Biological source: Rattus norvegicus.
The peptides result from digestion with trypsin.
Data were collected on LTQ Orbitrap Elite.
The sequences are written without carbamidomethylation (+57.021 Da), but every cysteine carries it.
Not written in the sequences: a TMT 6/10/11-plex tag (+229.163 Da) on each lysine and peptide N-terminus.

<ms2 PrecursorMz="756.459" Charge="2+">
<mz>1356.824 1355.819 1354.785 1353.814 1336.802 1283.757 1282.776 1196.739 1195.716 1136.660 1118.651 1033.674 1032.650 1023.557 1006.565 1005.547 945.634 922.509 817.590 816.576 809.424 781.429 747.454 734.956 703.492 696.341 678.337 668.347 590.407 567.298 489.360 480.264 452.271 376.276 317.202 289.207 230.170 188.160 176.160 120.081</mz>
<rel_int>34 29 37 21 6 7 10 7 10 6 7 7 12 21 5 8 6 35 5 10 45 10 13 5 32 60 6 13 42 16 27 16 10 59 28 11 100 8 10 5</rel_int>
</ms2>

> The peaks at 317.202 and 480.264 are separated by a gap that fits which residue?
The step is 163.062; tyrosine (Y) has residue mass 163.063 and matches it.

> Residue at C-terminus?
K, lysine.

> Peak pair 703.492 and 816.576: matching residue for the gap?
It works out to 113.084, which fits leucine or isoleucine (L/I) (residue mass 113.084).

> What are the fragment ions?
376.276 is y1 +K | 489.360 is y2 +L | 590.407 is y3 +T | 703.492 is y4 +L | 816.576 is y5 +I | 1032.650 is y7 +SE | 1195.716 is y8 +Y | 317.202 is b1 +S | 480.264 is b2 +Y | 567.298 is b3 +S | 696.341 is b4 +E | 809.424 is b5 +I | 922.509 is b6 +L | 1023.557 is b7 +T | 1005.547 is b7-H2O | 289.207 is a1 | 452.271 is a2 | 668.347 is a4 | 781.429 is a5 | 747.454 is precursor-H2O++ | 230.170 is tag ion

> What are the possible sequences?
1. SYSEILTLK - confident, 99%

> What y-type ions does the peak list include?
y1, y2, y3, y4, y5, y7 and y8.

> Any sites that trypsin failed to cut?
Zero.